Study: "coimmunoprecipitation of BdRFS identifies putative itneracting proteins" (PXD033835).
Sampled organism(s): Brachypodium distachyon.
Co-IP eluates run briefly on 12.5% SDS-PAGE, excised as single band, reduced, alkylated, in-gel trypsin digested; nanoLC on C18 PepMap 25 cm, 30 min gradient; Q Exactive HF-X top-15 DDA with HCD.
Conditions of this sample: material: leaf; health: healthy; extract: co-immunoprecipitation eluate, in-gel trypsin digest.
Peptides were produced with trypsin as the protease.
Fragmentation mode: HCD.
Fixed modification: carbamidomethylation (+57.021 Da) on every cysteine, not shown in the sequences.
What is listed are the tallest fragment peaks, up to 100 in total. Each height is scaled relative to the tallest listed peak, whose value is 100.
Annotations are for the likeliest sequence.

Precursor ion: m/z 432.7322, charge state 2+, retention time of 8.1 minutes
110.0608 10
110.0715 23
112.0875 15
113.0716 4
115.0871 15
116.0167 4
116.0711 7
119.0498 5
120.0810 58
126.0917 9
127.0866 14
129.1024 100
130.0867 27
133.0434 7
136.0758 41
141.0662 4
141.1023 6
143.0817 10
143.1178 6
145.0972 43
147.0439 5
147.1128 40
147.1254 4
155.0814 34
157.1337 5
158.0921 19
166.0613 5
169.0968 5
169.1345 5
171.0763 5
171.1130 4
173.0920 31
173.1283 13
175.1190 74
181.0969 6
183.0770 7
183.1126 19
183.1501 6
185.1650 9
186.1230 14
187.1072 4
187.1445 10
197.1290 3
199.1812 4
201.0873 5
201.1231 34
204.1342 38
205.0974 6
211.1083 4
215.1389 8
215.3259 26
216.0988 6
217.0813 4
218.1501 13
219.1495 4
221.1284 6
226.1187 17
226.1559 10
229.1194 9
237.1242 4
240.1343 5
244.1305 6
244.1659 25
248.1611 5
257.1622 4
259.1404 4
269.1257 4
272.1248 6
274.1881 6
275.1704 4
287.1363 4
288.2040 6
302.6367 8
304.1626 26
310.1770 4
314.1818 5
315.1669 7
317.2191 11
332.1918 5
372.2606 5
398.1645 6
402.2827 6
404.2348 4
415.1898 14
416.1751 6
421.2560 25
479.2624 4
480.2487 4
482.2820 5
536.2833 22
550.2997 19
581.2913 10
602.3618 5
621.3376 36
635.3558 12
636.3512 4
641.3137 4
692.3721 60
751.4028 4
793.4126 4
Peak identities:
- y1 +R, 175.1190
- y2 +V, 274.1881
- y3 +F, 421.2560
- y4 +E, 550.2997
- y5 +A, 621.3376
- y6 +A, 692.3721
- y7 +T, 793.4126
- b2 +AT, 173.0920
- b3 +A, 244.1305
- b4 +A, 315.1669
- y1-NH3, 158.0921
- y2-NH3, 257.1622
- y3-NH3, 404.2348
- b2-H2O, 155.0814
- b3-H2O, 226.1187
- a2, 145.0972
- internal-AAE, 272.1248
- R-NH3 immonium, 112.0875
- F immonium, 120.0810
Plausible peptides:
1) ATAAEFVR (very strong)
PTMs: none | Formula: C38H61N11O12 | Calculated monoisotopic mass: 863.4501 Da | Mass error: -0.3 ppm | Backbone bonds with an ion: 7 of 7 | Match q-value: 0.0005 | Observed mass: 863.450 Da | Residues whose order the peaks leave open: none